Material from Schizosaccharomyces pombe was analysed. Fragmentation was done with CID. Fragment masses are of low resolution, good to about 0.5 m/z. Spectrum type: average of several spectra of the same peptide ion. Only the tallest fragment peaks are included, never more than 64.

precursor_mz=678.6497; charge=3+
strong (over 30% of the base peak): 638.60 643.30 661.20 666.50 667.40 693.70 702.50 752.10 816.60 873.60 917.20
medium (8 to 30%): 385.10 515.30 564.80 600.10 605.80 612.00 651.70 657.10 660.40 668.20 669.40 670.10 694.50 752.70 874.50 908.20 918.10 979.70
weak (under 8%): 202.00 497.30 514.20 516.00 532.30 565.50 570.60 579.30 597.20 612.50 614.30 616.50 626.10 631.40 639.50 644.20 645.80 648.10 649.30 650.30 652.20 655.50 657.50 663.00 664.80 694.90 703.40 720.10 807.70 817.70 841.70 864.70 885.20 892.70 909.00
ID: SNSNEVQM[+15.9949]VHFEQAIER
Reliability: very strong
Formula: C84H132N26O31S; Calculated mass: 2032.9273 Da; Explained intensity: 43%; Protein: Mitochondrial inner membrane m-AAA protease component yta12 (yta12, Q9HGM3); Position in protein: 522-538; Protein's organism: Schizosaccharomyces pombe; Residues whose order the peaks leave open: S1-N2, H10-E12, Q13-R17
Identified fragments:
ion	m/z
b(2)	202.00
b(4)-H2O	385.10
b(5)-H2O	514.20
y(8)^2	515.30
b(5)	532.30
y(9)^2	564.80
y(15)^3	612.00
b(6)-NH3	614.30
y(5)	616.50
b(6)	631.40
y(10)^2	638.60
y(11)^2	702.50
y(12)^2	752.10
y(13)^2	816.60
y(14)^2	873.60
y(15)-H2O^2	908.20
y(15)^2	917.20